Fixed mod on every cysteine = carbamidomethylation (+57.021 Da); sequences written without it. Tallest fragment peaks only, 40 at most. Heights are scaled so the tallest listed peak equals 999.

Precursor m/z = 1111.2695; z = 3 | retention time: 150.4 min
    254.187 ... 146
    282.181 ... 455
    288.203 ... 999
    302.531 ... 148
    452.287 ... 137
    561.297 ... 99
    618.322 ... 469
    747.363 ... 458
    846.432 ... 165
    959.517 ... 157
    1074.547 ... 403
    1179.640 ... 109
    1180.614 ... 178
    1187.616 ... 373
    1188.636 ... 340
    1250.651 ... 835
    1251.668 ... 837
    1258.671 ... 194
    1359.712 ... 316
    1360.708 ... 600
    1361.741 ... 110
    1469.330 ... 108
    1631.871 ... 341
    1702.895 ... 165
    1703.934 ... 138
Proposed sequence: SRPYLFSNTLAPAIVAGTLTALDLVEGSADLR [0.90]
Chemical formula: C149H243N39O47 | Explained intensity: 61% | Cleavages seen: 11 of 31 | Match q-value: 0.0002 | Measured neutral mass: 3330.787 Da
Identified fragments: y2 (288.20), y5 (561.30), y6 (618.32), y7 (747.36), y8 (846.43), y9 (959.52), y10 (1074.55), y11 (1187.62), y12 (1258.67), y13 (1359.71), b11 (1250.65), LAP internal (282.18), PAIVA internal (452.29)

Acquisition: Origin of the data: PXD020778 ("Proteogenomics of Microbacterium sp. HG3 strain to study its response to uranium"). The sample originates from Microbacterium sp. The sample: strain: HG3. Proteolysis was carried out with trypsin. For these measurements the instrument was Q Exactive HF.